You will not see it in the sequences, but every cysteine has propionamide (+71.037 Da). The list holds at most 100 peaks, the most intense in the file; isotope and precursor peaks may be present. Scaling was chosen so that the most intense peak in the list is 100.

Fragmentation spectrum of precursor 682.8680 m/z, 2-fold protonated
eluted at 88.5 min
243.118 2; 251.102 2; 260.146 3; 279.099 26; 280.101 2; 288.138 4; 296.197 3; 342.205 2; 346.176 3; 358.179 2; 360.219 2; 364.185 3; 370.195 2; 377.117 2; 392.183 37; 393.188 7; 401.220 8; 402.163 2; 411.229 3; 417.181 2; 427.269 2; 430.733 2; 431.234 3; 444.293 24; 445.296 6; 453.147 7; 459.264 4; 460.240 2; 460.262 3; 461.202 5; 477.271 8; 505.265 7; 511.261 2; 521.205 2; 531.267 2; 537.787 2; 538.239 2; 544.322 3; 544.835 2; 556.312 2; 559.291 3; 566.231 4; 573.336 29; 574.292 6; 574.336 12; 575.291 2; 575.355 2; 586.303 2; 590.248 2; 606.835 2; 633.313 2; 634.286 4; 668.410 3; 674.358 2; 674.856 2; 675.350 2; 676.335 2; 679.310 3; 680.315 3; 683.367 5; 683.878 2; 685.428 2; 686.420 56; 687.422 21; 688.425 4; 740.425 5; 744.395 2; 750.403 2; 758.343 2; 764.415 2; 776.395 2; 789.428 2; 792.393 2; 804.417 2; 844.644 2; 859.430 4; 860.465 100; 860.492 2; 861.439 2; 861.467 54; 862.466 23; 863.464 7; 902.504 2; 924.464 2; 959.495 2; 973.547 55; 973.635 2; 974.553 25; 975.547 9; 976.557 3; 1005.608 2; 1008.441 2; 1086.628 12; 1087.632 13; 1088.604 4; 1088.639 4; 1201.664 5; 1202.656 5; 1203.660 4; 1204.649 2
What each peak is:
- y4, 444.293
- y5, 573.336
- y6, 686.420
- y7, 860.465
- y7^2, 430.733
- y8, 973.547
- y9, 1086.628
- y10, 1201.664
- b2, 279.099
- b3, 392.183
- b4, 505.265
- b5, 679.310
- b6, 792.393
- y4-NH3, 427.269
- y5-NH3, 556.312
- y6-H2O, 668.410
- a2, 251.102
- a3, 364.185
- a4, 477.271
- precursor-NH3^2, 674.358
- int LC, 288.138
- int DLL, 342.205
- int LLC, 401.220
- int CLE, 417.181
- b2 M+1, 280.101
- b3 M+1, 393.188
- y4 M+1, 445.296
- y5 M+1, 574.336
- precursor-NH3^2 M+1, 674.856
- y6 M+1, 687.422
- y6 M+2, 688.425
- y7 M+1, 861.467
- y7 M+2, 862.466
- y7 M+3, 863.464
- y8 M+1, 974.553
- y8 M+2, 975.547
- y8 M+3, 976.557
- y9 M+1, 1087.632
- y9 M+2, 1088.639
Candidate: YDLLCLEGLVR
Posterior probability: 99%
PTMs: only the fixed ones | Error: +3.3 ppm | Share of listed intensity explained: 79% | Backbone bonds with an ion: 7 of 10 | From protein: Phenylalanine--tRNA ligase beta subunit (FARSB, Q9NSD9) | Taxon: Homo sapiens | Precursor neutral mass: 1363.721 Da | Residues the ladder does not order: G8-R11

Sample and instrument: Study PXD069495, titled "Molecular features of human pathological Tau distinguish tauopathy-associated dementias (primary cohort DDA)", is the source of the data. Organism(s): Homo sapiens. Peptides were generated by digestion with trypsin. The data come from timsTOF Pro.